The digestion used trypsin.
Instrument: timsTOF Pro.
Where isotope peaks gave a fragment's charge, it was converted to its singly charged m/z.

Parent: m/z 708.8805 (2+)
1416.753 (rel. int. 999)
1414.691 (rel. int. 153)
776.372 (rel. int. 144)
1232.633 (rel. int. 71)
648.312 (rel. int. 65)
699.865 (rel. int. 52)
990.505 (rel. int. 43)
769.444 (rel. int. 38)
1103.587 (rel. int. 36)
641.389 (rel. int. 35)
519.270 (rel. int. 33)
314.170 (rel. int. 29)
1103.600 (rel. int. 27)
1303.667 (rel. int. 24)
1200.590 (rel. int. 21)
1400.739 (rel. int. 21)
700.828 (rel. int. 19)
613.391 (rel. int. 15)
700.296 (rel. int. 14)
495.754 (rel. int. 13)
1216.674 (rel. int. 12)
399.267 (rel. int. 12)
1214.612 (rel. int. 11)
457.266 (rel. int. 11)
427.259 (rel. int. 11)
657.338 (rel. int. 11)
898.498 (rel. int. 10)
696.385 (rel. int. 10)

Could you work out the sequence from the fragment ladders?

Precursor record: m/z 708.8805 | charge 2+ | neutral mass 1415.746 Da.

From the C-terminus, the y series, with water plus one proton (19.018) as its origin:
y? 519.270: +500.252 = residues left unassigned
y? 648.312: +129.042 = E
y? 776.372: +128.060 = Q
y? 990.505: +214.133 = perhaps L/I + T (order unknown)
y? 1103.587: +113.082 = L/I
y? 1232.633: +129.046 = E
y? 1303.667: +71.034 = A
Last y -> MH+ (whole peptide): 113.09 = L/I

For the b series, read from the N-terminus and start from a proton (1.007):
b? 314.170: +313.163 = residues left unassigned
b? 427.259: +113.089 = L/I
b? 641.389: +214.130 = perhaps L/I + T (order unknown)
b? 769.444: +128.055 = Q

Putting the steps together: LAEL{214.130}QE{500.252}. This is not a full sequence. L = Leu or Ile.

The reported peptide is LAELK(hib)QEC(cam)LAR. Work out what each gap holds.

214.130 Da is K(hib), whose residues add up to 214.132.
500.252 Da is C(cam)LAR, whose residues add up to 500.253.
The whole peptide comes to 1415.744 Da, against 1415.746 measured.

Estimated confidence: 90%
Labelled peaks: b(3) = 314.170; b(4) = 427.259; internal ELK(hib) = 457.266; y(7)²⁺ = 495.754; y(4) = 519.270; a(5) = 613.391; b(5) = 641.389; y(5) = 648.312; b(6) = 769.444; y(6) = 776.372; y(7) = 990.505; y(8) = 1103.587; y(9)-H2O = 1214.612; y(9) = 1232.633; y(10) = 1303.667; precursor = 1416.753